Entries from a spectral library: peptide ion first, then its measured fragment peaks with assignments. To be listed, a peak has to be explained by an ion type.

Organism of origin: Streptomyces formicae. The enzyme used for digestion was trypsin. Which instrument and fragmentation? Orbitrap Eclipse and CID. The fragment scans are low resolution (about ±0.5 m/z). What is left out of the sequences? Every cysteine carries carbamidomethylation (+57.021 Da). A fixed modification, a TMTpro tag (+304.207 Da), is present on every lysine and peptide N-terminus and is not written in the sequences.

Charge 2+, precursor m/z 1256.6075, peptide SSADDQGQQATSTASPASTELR
665.35 34 b4+
773.45 82 y7+
774.38 25 y7+ 13C
780.36 90 b5+
781.52 32 b5+ 13C
860.46 59 y8+
908.47 23 b6+
931.42 36 y9+
1119.43 29 y11+
1221.55 100 b9+
1222.62 30 b9+ 13C
1291.76 24 y13+
1292.63 75 b10+
1293.58 34 b10+ 13C
1393.67 34 b11+
1419.68 22 y14+
1652.72 19 b14+
1653.75 19 b14+ 13C
1715.81 18 y17-NH3+
1722.81 33 b15-NH3+
1732.76 46 y17+
1739.85 30 b15+
1847.75 18 y18+
How sure: very strong, 99%

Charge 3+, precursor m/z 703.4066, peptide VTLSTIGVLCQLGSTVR
375.17 15 y3+
404.25 8 b1+
462.28 69 y4+
519.26 72 y5+
520.38 7 y5+ 13C
538.32 59 b8++
594.87 42 b9++
632.34 22 y6+
738.99 17 b11++
760.47 8 y7+
795.42 100 b12++
806.48 11 b5+
823.96 74 b13++
858.39 8 b14-H2O++
867.42 11 b14++
909.07 19 b15-H2O++
919.54 14 b6+
920.30 26 y8+
958.57 45 b7-H2O+ or b16-H2O++
967.56 10 b16++
1033.58 17 y9+
1075.61 31 b8+
1076.63 8 b8+ 13C
1188.83 13 b9+
How sure: very strong, 99%

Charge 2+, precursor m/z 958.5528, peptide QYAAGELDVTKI
433.18 59 b1+
434.26 15 b1+ 13C
564.41 45 y2+
596.26 48 b2+
665.46 62 y3+
667.40 59 b3+
738.37 53 b4+
764.61 100 y4+
879.50 67 y5+
892.93 14 b11++
906.46 19 b6-H2O+
924.38 66 b6+
925.38 49 b6+ 13C
992.67 35 y6+
1037.51 29 b7+
1152.55 92 b8+
1178.65 55 y8+
1249.73 36 y9+
1320.62 29 y10+
1352.69 17 b10+
1483.76 22 y11+
How sure: very strong, 99%